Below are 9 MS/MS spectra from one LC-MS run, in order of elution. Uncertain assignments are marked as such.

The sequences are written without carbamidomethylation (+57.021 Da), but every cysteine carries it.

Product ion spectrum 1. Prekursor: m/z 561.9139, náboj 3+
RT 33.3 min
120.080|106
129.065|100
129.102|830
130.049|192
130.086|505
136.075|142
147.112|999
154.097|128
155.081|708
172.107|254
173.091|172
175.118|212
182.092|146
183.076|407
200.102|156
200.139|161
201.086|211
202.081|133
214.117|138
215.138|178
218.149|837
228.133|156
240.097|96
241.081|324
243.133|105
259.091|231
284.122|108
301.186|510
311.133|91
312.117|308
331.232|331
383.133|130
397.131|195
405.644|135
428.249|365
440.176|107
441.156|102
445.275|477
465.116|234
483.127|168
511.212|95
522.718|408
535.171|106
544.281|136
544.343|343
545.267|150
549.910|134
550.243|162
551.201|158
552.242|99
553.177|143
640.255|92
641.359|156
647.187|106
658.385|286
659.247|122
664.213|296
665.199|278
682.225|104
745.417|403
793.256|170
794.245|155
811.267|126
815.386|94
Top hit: QAEEAEEQSNVNLAK and an aluminium ion in place of three protons (+23.958 Da), position not fixed by the fragments - good
Measured neutral mass: 1682.720 Da
Matched peaks:
| m/z | ion |
|---|---|
| 147.11 | y1+ |
| 218.15 | y2+ |
| 331.23 | y3+ |
| 445.28 | y4+ |
| 544.34 | y5+ |
| 658.39 | y6+ |
| 745.42 | y7+ |
| 200.10 | b2+ |
| 553.18 | b5+ |
| 682.23 | b6+ |
| 811.27 | b7+ |
| 129.10 | y1-H2O+ |
| 130.09 | y1-NH3+ |
| 200.14 | y2-H2O+ |
| 428.25 | y4-NH3+ |
| 641.36 | y6-NH3+ |
| 182.09 | b2-H2O+ |
| 183.08 | b2-NH3+ |
| 465.12 | b4-NH3+ |
| 535.17 | b5-H2O+ |
| 664.21 | b6-H2O+ |
| 665.20 | b6-NH3+ |
| 793.26 | b7-H2O+ |
| 794.25 | b7-NH3+ |
| 172.11 | a2+ |
| 173.09 | int. EA-CO |
| 201.09 | int. EA |
| 202.08 | int. SN |
| 214.12 | int. NV |
| 228.13 | int. NL |
| 241.08 | int. EE-H2O |
| 259.09 | int. EE |
| 483.13 | int. E[+23.9581]EAE |

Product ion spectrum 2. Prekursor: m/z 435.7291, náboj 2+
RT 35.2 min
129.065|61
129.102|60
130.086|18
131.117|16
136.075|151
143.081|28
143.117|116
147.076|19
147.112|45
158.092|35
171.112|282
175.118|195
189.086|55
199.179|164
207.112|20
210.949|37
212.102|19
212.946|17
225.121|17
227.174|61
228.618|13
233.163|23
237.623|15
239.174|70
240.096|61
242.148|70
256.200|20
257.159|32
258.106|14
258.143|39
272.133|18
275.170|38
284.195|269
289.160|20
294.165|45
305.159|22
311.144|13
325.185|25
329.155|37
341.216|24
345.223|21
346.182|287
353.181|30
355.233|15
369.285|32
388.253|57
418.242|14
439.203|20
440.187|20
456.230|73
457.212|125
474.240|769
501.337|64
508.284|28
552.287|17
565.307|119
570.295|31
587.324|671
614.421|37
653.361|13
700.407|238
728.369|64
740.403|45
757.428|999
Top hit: AAYGYGIR - fair
Measured neutral mass: 869.444 Da
Matched peaks:
| m/z | ion |
|---|---|
| 175.12 | y1+ |
| 345.22 | y3+ |
| 508.28 | y4+ |
| 565.31 | y5+ |
| 728.37 | y6+ |
| 143.08 | b2+ |
| 158.09 | y1-NH3+ |
| 136.08 | imm. Y |

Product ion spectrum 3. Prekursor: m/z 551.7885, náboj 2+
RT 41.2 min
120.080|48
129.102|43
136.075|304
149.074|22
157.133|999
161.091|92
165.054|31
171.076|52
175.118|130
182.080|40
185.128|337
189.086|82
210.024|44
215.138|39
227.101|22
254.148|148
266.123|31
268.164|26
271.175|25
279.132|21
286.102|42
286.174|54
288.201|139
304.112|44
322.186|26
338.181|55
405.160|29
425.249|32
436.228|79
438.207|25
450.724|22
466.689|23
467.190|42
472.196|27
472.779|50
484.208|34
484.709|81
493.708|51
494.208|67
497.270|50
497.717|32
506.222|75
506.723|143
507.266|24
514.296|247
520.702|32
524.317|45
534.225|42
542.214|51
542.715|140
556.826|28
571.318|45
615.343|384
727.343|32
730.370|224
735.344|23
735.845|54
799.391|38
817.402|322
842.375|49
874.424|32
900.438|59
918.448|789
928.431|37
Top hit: AITSDTPELR - firm
Elemental formula: C46H79N13O18 | Precursor error: -3.8 ppm | Measured neutral mass: 1101.562 Da
Matched peaks:
| m/z | ion |
|---|---|
| 175.12 | y1+ |
| 288.20 | y2+ |
| 514.30 | y4+ |
| 615.34 | y5+ |
| 730.37 | y6+ |
| 817.40 | y7+ |
| 918.45 | y8+ |
| 185.13 | b2+ |
| 286.17 | b3+ |
| 271.18 | y2-NH3+ |
| 497.27 | y4-NH3+ |
| 799.39 | y7-H2O+ |
| 900.44 | y8-H2O+ |
| 450.72 | y8-H2O++ |
| 507.27 | y9-H2O++ |
| 268.16 | b3-H2O+ |
| 157.13 | a2+ |
| 161.09 | int. TS-CO |
| 171.08 | int. TS-H2O |
| 189.09 | int. TS |
| 215.14 | int. IT |
| 227.10 | int. PE |
| 286.10 | int. TSD-H2O |
| 304.11 | int. TSD |
| 405.16 | int. TSDT |

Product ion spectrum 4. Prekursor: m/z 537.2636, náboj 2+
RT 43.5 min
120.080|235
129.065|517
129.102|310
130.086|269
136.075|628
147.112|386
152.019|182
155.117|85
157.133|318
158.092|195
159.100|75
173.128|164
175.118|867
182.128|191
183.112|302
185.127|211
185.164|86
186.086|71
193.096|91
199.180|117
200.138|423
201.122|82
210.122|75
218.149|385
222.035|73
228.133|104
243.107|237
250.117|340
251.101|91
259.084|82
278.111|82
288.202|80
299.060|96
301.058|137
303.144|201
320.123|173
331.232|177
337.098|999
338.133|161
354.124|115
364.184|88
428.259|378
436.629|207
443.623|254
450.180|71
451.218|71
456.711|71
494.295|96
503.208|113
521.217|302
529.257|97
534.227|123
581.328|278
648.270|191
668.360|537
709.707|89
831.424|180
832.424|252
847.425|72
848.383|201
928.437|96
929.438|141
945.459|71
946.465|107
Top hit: GANYSSYLAK - firm
Elemental formula: C48H72N12O16 | Precursor error: -5.8 ppm | Measured neutral mass: 1072.513 Da
Matched peaks:
| m/z | ion |
|---|---|
| 147.11 | y1+ |
| 218.15 | y2+ |
| 331.23 | y3+ |
| 494.30 | y4+ |
| 581.33 | y5+ |
| 668.36 | y6+ |
| 831.42 | y7+ |
| 945.46 | y8+ |
| 129.07 | b2+ |
| 243.11 | b3+ |
| 129.10 | y1-H2O+ |
| 130.09 | y1-NH3+ |
| 200.14 | y2-H2O+ |
| 201.12 | y2-NH3+ |
| 928.44 | y8-NH3+ |
| 320.12 | int. YSS-H2O |
| 338.13 | int. YSS |
| 364.18 | int. SYL |
| 451.22 | int. SSYL |
| 136.08 | imm. Y |

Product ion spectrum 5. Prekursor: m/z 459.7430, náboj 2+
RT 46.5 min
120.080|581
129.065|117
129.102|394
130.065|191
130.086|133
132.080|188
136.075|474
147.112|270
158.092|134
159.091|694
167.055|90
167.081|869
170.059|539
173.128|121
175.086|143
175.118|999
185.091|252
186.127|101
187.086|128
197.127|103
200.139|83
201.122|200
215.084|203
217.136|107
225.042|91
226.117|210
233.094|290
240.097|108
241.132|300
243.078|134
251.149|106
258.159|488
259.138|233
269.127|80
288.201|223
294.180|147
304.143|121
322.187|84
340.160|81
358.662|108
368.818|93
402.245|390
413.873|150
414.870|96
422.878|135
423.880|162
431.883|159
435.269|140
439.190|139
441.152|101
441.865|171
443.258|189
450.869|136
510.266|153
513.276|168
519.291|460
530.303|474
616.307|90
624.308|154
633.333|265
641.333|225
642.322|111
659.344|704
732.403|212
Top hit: WVNPQFK - good
Elemental formula: C45H63N11O10 | Precursor error: -4.9 ppm | Measured neutral mass: 917.471 Da
Matched peaks:
| m/z | ion |
|---|---|
| 147.11 | y1+ |
| 294.18 | y2+ |
| 519.29 | y4+ |
| 633.33 | y5+ |
| 732.40 | y6+ |
| 129.10 | y1-H2O+ |
| 130.09 | y1-NH3+ |
| 616.31 | y5-NH3+ |
| 258.16 | a2+ |
| 340.16 | int. NPQ |
| 120.08 | imm. F |
| 159.09 | imm. W |

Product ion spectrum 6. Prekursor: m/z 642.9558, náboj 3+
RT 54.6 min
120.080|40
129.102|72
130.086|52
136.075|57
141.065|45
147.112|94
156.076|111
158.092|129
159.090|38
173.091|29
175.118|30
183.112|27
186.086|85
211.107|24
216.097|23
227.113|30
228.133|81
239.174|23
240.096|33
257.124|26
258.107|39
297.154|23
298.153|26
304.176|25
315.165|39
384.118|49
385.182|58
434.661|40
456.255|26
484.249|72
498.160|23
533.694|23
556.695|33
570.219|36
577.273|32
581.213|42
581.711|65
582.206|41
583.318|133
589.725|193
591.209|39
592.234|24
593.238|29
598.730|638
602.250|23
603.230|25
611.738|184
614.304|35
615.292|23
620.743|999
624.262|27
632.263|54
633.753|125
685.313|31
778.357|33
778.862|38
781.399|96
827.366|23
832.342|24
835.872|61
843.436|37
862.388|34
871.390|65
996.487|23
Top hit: NAADSVSEPSESTGPITVK with a calcium ion in place of two protons (+37.947 Da) (unlocalised) - tentative
Measured neutral mass: 1925.846 Da
Matched peaks:
| m/z | ion |
|---|---|
| 147.11 | y1+ |
| 577.27 | y11++ |
| 685.31 | y13++ |
| 778.36 | y15++ |
| 835.87 | y16++ |
| 186.09 | b2+ |
| 257.12 | b3+ |
| 129.10 | y1-H2O+ |
| 130.09 | y1-NH3+ |
| 827.37 | y16-NH3++ |
| 862.39 | y17-H2O++ |
| 240.10 | b3-NH3+ |
| 158.09 | a2+ |
| 778.86 | y15++ isotope |

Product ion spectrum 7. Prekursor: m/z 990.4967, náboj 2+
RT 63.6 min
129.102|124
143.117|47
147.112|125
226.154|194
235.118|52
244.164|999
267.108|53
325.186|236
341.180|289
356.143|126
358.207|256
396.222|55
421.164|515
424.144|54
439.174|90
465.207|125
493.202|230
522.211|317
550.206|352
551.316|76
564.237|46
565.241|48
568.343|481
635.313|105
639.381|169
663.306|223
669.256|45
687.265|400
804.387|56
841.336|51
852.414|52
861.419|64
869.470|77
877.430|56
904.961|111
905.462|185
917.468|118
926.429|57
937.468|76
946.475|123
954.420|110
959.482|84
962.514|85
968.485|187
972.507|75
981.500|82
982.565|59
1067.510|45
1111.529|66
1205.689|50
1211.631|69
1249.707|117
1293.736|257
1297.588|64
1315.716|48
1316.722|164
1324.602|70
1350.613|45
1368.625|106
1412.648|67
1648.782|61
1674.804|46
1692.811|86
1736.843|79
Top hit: VAPEEHPTLLTEAPLNPK, carrying an aluminium ion in place of three protons (+23.958 Da) at an undetermined site - good
Measured neutral mass: 1978.979 Da
Matched peaks:
| m/z | ion |
|---|---|
| 147.11 | y1+ |
| 244.16 | y2+ |
| 358.21 | y3+ |
| 568.34 | y5+ |
| 639.38 | y6+ |
| 869.47 | y8+ |
| 1293.74 | y12+ |
| 421.16 | b4+ |
| 550.21 | b5+ |
| 687.27 | b6+ |
| 1111.53 | b10+ |
| 1412.65 | b13+ |
| 1736.84 | b16+ |
| 129.10 | y1-H2O+ |
| 226.15 | y2-H2O+ |
| 341.18 | y3-NH3+ |
| 551.32 | y5-NH3+ |
| 669.26 | b6-H2O+ |
| 143.12 | a2+ |
| 522.21 | a5+ |
| 981.50 | precursor-H2O++ |
| 235.12 | int. HP |
| 267.11 | int. EH |
| 325.19 | int. PLN |
| 396.22 | int. APLN |
| 465.21 | int. EHPT |

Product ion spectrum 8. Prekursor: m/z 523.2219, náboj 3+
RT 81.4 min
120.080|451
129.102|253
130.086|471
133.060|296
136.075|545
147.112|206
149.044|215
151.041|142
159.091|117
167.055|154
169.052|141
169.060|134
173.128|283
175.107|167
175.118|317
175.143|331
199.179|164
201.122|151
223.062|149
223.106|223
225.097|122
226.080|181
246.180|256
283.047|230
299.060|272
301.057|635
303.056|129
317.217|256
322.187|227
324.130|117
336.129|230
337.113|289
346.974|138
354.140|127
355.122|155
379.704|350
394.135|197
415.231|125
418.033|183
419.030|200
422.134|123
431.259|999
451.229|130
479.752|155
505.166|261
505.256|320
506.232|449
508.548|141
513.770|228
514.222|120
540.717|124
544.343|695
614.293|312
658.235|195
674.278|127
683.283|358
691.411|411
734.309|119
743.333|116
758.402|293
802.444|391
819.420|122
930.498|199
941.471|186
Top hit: TTGLDEGLEYEFR with a calcium ion in place of two protons (+37.947 Da); the site is not settled - fair
Measured neutral mass: 1566.644 Da
Matched peaks:
| m/z | ion |
|---|---|
| 175.12 | y1+ |
| 322.19 | y2+ |
| 451.23 | y3+ |
| 614.29 | y4+ |
| 743.33 | y5+ |
| 540.72 | y8++ |
| 683.28 | y11++ |
| 674.28 | y11-H2O++ |
| 175.11 | a2+ |
| 120.08 | imm. F |
| 136.08 | imm. Y |

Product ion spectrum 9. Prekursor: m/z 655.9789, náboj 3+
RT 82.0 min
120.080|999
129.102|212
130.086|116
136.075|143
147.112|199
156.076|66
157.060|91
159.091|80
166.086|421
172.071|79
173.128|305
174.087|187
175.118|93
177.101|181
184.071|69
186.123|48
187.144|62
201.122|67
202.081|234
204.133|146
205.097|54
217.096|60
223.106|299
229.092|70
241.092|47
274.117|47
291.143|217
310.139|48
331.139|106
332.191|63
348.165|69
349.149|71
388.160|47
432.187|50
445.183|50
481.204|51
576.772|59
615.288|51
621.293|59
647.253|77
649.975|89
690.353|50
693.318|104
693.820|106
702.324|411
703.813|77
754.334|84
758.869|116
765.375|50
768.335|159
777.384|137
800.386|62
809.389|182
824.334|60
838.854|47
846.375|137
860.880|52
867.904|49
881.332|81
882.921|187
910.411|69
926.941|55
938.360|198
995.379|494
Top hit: NSFTIPSQPGIPEEVGAGK, carrying a calcium ion in place of two protons (+37.947 Da) at an undetermined site - tentative
Measured neutral mass: 1964.915 Da
Matched peaks:
| m/z | ion |
|---|---|
| 147.11 | y1+ |
| 204.13 | y2+ |
| 332.19 | y4+ |
| 824.33 | y8+ |
| 702.32 | y14++ |
| 758.87 | y15++ |
| 809.39 | y16++ |
| 882.92 | y17++ |
| 202.08 | b2+ |
| 349.15 | b3+ |
| 129.10 | y1-H2O+ |
| 130.09 | y1-NH3+ |
| 186.12 | y2-H2O+ |
| 693.32 | y14-H2O++ |
| 800.39 | y16-H2O++ |
| 184.07 | b2-H2O+ |
| 331.14 | b3-H2O+ |
| 432.19 | b4-H2O+ |
| 174.09 | a2+ |
| 649.98 | precursor-H2O+++ |
| 120.08 | imm. F |
| 693.82 | y14-H2O++ isotope |

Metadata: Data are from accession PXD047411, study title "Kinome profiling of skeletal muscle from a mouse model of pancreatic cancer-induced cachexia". Source species: Mus musculus. The study examines how pancreatic cancer-induced cachexia changes the active kinome of skeletal muscle. Mice received orthotopic pancreatic cancer cells or a sham surgery. Quadriceps muscle was collected when tumour-bearing mice showed cachexia and was profiled by kinase inhibitor bead enrichment and LC-MS/MS. Conditions of this sample: strain: C57BL/6J; material: quadriceps muscle; extract: multiplexed kinase inhibitor bead enrichment. The peptides result from digestion with trypsin. Spectra from Q Exactive HF, fragmentation method HCD.